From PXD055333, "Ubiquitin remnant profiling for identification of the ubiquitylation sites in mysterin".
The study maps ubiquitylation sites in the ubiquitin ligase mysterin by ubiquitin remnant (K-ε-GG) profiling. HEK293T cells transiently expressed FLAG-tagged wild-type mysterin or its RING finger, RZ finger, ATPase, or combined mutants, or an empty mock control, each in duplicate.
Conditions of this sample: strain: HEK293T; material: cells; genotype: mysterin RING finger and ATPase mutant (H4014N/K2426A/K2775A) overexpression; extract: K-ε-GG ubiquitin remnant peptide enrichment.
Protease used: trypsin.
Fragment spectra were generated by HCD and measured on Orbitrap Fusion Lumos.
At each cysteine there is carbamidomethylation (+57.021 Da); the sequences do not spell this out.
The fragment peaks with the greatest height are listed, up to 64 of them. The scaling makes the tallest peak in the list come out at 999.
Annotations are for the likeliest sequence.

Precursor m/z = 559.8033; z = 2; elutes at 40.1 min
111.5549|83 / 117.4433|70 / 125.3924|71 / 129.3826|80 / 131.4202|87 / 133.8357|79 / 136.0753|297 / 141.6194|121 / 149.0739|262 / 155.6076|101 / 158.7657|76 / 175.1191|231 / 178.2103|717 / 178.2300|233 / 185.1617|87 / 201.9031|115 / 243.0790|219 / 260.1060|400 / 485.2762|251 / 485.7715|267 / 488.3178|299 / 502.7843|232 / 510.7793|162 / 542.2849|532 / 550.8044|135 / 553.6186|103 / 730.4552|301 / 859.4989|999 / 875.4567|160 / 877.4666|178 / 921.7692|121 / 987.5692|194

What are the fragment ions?
y6 859.4989, b2 260.1060, y5 730.4552, y4 488.3178, y7-17^2 485.7715, y7-18^2 485.2762, y1 175.1191, b2-17 243.0790

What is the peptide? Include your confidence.
- MQEK(gg)SILR | 0.99

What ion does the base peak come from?
The signal at m/z 859.4989 corresponds to y6, namely the last 6 residues (EKSILR), charge 1+.

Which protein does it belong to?
Sodium/myo-inositol cotransporter (SLC5A3, P53794), residues 567 to 574.